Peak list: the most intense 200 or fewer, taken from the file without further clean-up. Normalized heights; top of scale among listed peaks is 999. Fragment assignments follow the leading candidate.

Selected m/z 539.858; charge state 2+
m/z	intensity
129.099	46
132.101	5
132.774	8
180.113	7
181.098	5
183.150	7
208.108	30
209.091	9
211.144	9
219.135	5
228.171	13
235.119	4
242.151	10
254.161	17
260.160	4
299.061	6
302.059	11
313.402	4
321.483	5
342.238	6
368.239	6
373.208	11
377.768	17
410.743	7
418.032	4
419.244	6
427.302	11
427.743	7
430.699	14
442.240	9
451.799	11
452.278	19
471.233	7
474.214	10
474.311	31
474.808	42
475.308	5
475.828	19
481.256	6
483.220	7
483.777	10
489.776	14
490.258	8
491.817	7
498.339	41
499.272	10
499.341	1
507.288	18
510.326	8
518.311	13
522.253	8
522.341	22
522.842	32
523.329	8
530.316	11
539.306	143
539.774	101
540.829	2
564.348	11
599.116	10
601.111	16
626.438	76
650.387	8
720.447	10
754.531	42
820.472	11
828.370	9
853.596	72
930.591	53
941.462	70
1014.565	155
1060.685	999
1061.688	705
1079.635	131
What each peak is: 132.101 is y1 +L, 342.238 is y3 +PL, 498.339 is y4 +R, 626.438 is y5 +K, 754.531 is y6 +K, 377.768 is y6^2, 853.596 is y7 +V, 427.302 is y7^2, 475.828 is y8^2 +P, 474.311 is b8^2, 208.108 is b2-H2O, 209.091 is b2-NH3, 564.348 is b5-NH3, 720.447 is b6-NH3, 930.591 is b8-NH3, 499.341 is y4+i
Ranked matches:
1. QPVKKRPLL	firm, 99%
Modifications: none; Monoisotopic mass: 1077.7022 Da; Explained intensity: 13%; Source protein: Polyhomeotic-like protein 3 (PHC3, Q8NDX5); Position in protein: 729-737; Order not shown by the fragments: P7-L8

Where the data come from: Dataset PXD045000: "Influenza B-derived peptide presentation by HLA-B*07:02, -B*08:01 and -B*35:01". Sample origin: Homo sapiens. Cryomilled cell lysis, HLA-I immunoaffinity purification with W6/32, acid elution, RP-HPLC fractionation pooled into 9 pools, iRT peptides spiked; DDA LC-MS/MS on Q Exactive Plus. Recorded for this sample: strain: C1R.B*07:02; material: B-lymphoblastoid cells; genotype: transfected with HLA-B*07:02; treatment: uninfected; extract: HLA class I peptides immunopurified with W6/32 antibody; fraction: pool 3. The peptides were not produced by a protease digestion step.